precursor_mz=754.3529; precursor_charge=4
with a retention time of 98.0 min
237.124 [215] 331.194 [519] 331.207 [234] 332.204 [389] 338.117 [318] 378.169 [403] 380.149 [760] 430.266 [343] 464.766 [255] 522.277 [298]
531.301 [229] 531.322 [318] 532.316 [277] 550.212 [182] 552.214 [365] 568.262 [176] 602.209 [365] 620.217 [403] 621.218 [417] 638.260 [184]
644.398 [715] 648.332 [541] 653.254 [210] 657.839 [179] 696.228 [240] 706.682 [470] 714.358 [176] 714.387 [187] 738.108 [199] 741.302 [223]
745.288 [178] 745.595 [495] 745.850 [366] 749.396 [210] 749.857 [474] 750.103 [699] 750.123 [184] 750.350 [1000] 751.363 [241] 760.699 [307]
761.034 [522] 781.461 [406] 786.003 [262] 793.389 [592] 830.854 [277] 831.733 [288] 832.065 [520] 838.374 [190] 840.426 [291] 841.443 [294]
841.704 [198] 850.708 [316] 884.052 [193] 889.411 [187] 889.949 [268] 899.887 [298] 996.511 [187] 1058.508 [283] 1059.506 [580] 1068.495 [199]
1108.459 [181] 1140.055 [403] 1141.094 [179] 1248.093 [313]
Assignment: QETYDVYC[Propionamide]YVDHLDGDVFHLTVPSK (prob. 0.99)
Formula: C136H196N32O44S
Precursor error: +0.7 ppm
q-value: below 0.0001
Source protein: Versican core protein (VCAN, P13611)
Measured neutral mass: 3013.382 Da
Peak assignments:
mz,ion
331.19,y3
378.17,internal YDV
380.15,internal TYD
430.27,y4
464.77,y8^2
522.28,y14^3
531.32,y5
552.21,internal DVYC[Propionamide]
620.22,b5-NH3
644.40,y6
657.84,y12^2
714.39,y13^2
749.86,precursor-H2O^4
750.10,precursor-NH3^4
750.35,precursor-NH3^4 M+1
781.46,y7
793.39,y20^3
831.73,y21^3
832.07,y21^3 M+1
840.43,y15^2
889.95,y16^2
1058.51,y18^2
1108.46,b18-H2O^2
1140.06,y19^2

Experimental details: Origin (species): Homo sapiens. Experimental condition: material: cerebral cortex; clinical group: chronic traumatic encephalopathy; extract: sarkosyl-insoluble fraction. Digestion was done with trypsin. The mass spectrometer used for acquisition was timsTOF Pro.